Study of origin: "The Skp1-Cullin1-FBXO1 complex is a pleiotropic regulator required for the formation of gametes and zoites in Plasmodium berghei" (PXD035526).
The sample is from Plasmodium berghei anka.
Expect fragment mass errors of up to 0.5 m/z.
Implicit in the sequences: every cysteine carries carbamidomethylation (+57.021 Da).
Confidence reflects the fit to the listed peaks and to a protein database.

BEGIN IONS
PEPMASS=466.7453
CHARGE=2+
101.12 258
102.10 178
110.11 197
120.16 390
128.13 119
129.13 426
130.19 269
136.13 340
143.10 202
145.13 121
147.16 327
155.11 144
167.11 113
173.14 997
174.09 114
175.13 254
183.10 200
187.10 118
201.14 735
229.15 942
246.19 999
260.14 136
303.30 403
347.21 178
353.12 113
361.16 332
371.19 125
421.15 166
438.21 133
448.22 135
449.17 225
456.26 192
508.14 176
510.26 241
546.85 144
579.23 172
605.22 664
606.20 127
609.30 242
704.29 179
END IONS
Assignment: VEVPFN[Deamidated]AR
Reliability: confident
Formula: C42H65N11O13
Calculated mass: 931.4763 Da
Precursor error: -0.3 ppm
Measured neutral mass: 931.476 Da
Residues the ladder does not order: V1-E2
Fragment ions:
* 175.13 = y1
* 246.19 = y2
* 361.16 = y3
* 508.14 = y4
* 605.22 = y5
* 303.30 = y5^2
* 704.29 = y6
* 229.15 = b2
* 201.14 = a2
* 120.16 = imm F
* 606.20 = y5+i